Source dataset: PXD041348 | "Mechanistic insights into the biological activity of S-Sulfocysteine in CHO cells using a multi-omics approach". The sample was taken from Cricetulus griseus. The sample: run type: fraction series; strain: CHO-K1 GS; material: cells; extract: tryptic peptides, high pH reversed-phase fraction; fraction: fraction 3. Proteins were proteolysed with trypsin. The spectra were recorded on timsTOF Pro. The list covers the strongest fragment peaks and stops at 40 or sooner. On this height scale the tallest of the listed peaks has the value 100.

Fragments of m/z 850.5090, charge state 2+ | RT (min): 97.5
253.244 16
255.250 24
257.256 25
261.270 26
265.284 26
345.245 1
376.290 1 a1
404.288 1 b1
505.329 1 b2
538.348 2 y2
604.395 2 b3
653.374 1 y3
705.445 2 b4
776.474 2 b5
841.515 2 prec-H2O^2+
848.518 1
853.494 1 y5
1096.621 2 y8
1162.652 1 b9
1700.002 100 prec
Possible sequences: {"[TMTpro]-VTVTAASLDSK[TMTpro]": "highly likely"}
Formula: C62[13C]14H132N14[15N]4O24
Explained intensity: 50%
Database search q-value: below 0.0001
Observed mass: 1699.003 Da